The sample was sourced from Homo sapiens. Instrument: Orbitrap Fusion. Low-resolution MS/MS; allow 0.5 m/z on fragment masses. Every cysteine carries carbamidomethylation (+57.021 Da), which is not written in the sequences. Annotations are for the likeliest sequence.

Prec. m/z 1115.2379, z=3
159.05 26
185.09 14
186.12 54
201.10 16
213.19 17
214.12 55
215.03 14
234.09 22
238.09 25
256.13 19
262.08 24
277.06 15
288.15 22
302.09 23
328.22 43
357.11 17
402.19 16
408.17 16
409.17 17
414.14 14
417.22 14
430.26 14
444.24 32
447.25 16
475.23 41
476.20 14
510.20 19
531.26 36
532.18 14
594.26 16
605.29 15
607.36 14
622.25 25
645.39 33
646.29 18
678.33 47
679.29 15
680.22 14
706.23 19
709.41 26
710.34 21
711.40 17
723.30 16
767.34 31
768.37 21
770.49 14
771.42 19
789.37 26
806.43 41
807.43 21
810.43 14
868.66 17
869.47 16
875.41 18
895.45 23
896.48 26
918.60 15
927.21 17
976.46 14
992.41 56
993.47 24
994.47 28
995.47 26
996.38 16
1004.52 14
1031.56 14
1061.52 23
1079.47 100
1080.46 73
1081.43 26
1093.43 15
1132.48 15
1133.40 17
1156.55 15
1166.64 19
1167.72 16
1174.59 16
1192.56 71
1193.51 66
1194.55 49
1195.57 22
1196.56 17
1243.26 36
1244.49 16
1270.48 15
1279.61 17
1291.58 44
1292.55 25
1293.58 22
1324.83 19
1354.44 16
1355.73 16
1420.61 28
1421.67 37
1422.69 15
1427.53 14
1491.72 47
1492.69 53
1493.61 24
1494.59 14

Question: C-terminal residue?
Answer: Lysine [K].

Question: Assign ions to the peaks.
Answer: 256.13 -> y2 +TK(+8.01) | 357.11 -> y3 +T | 444.24 -> y4 +S | 531.26 -> y5 +S | 678.33 -> y6 +F | 806.43 -> y7 +Q | 992.41 -> y8 +W | 1079.47 -> y9 +S | 1192.56 -> y10 +L | 1291.58 -> y11 +V | 1420.61 -> y12 +E | 1491.72 -> y13 +A | 1243.26 -> y22++ | 214.12 -> b2 +NV | 328.22 -> b3 +N | 475.23 -> b4 +F | 622.25 -> b5 +F | 723.30 -> b6 +T | 430.26 -> b7++ +K(+8.01) | 1166.64 -> b10 +PPI | 927.21 -> b16++ | 1133.40 -> b20++ | 789.37 -> y7-NH3 | 1174.59 -> y10-H2O | 605.29 -> b5-NH3 | 186.12 -> a2 | 447.25 -> a4 | 594.26 -> a5 | 238.09 -> y2-H2O or b4++ | 1061.52 -> y9-H2O or y18++ | 1324.83 -> b23-H2O++ or b12 | 159.05 -> imm. W | 476.20 -> b4 isotope | 532.18 -> y5 isotope | 679.29 -> y6 isotope | 807.43 -> y7 isotope | 993.47 -> y8 isotope | 1080.46 -> y9 isotope | 1167.72 -> b10 isotope | 1193.51 -> y10 isotope | 1292.55 -> y11 isotope

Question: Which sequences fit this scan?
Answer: NVNFFTK(+8.01)PPIGTWDQVAEVLSWQFSSTTK(+8.01), probability 0.99

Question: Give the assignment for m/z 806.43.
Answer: The peak at m/z 806.43 is y7: the last 7 residues (QFSSTTK), charge 1+.

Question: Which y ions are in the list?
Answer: y2, y3, y4, y5, y6, y7, y8, y9, y10, y11, y12, y13 and y22.

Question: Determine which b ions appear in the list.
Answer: b2, b3, b4, b5, b6, b7, b10, b16 and b20.

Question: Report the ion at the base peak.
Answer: The ion observed at m/z 1079.47 is y9. It represents the last 9 residues (SWQFSSTTK), charge 1+.